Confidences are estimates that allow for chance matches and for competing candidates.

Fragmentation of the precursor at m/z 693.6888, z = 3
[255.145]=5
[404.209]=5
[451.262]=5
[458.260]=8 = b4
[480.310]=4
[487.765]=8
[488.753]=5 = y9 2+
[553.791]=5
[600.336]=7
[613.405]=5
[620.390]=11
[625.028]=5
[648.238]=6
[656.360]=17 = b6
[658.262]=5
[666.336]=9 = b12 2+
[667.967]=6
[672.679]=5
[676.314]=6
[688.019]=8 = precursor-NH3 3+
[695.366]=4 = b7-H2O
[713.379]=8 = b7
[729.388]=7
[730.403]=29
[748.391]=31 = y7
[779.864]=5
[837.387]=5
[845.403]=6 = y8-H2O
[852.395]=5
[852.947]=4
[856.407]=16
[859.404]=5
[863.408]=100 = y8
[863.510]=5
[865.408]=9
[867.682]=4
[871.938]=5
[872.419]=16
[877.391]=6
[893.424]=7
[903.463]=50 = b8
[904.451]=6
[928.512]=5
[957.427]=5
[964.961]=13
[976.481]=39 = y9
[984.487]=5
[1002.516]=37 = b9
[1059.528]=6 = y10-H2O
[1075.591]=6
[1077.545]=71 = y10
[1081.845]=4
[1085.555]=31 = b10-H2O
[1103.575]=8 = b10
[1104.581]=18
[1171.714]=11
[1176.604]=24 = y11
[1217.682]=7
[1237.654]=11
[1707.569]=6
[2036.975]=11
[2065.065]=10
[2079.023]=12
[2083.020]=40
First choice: KLTDPTGW[Trp->Kynurenin]VTIDENTGSIK (low)
Observed mass: 2078.045 Da

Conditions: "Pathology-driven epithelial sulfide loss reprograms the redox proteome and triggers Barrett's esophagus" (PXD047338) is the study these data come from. The origin of the sample is Homo sapiens. Proteins were digested with trypsin. MS used: timsTOF Pro 2.